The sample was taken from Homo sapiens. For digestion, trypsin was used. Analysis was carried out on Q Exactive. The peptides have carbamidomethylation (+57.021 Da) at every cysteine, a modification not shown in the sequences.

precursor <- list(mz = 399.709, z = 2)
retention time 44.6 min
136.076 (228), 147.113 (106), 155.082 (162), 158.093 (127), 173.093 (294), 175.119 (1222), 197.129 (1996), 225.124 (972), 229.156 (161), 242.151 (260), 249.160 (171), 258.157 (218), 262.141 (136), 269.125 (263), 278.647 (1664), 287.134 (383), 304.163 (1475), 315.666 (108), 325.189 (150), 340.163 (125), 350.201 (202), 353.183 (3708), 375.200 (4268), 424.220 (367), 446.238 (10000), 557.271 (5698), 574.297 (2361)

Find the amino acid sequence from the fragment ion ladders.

Precursor neutral mass is 797.403 Da (m/z 399.709, charge state 2+).

y ladder from the C-terminus, baseline water + proton = 19.018:
y1 175.119: +156.101 = R
y2 304.163: +129.044 = E
y3 375.200: +71.037 = A
y4 446.238: +71.038 = A
y5 574.297: +128.059 = Q
Difference between MH+ and the last y ion: 224.11 = a gap (residues unknown)

b ladder from the N-terminus, baseline proton = 1.007:
b? 225.124: +224.117 = a gap (residues unknown)
b? 353.183: +128.059 = Q
b? 424.220: +71.037 = A
Last b ion to MH+ minus water: 356.18 = a gap (residues unknown)

Result: [224.117 Da]QAAER, incomplete where a mass is shown.

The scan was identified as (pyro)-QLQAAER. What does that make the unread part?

(pyro)-QL accounts for the 224.117 gap (calc. 224.116).
The peptide's calculated mass is 797.403 Da.

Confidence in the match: 0.99
Ion assignments:
m/z 158.093: y1-NH3
m/z 175.119: y1
m/z 197.129: a2
m/z 225.124: b2
m/z 242.151: int LQ
m/z 278.647: y5-H2O++
m/z 287.134: y2-NH3
m/z 304.163: y2
m/z 325.189: a3
m/z 353.183: b3
m/z 375.200: y3
m/z 424.220: b4
m/z 446.238: y4
m/z 557.271: y5-NH3
m/z 574.297: y5